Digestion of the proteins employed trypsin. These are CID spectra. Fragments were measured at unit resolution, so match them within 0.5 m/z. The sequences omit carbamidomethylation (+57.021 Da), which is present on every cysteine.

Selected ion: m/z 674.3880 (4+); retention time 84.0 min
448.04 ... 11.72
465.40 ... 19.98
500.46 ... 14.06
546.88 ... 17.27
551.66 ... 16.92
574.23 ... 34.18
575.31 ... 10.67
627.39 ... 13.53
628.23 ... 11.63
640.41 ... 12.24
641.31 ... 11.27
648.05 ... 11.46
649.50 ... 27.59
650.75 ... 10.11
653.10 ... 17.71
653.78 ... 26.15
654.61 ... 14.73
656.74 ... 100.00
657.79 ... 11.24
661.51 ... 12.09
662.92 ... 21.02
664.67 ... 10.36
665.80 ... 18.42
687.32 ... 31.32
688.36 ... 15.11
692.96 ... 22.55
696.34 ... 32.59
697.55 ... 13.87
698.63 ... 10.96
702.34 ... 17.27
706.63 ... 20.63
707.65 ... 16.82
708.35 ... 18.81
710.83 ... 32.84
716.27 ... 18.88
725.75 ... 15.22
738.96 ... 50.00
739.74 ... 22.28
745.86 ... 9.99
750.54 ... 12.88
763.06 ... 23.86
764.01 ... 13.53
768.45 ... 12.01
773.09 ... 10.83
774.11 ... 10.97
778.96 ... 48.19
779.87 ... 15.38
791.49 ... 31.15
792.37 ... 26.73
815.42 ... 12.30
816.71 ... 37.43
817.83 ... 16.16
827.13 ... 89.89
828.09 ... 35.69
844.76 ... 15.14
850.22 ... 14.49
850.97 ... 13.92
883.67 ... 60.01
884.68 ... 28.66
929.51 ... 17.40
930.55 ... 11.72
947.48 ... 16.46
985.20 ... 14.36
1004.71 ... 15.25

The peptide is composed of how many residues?
24 residues long.

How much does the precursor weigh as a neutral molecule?
2693.523 Da, found by subtracting 1.00728 from the m/z and multiplying the difference by 4.

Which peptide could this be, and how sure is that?
EATVTRRELQNLIGAINQLNVLTK
Reliability: 99%
Could also be: -

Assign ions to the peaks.
y5 (574.23), y5 13C (575.31), y6 (687.32), y6 13C (688.36), b12++ (706.63), b13++ (763.06), b21+++ (778.96), b14++ (791.49), y7 (815.42), b22+++ (816.71), b15++ (827.13), b16++ (883.67), y8 (929.51), y8 13C (930.55), b18++ (1004.71)

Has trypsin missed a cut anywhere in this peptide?
Number missed: 2, directly after R6 and R7.

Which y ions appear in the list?
y5, y6, y7 and y8.

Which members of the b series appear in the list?
b12, b13, b14, b15, b16, b18, b21 and b22.

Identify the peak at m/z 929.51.
m/z 929.51, ion y8, the last 8 residues (NQLNVLTK), charge 1+.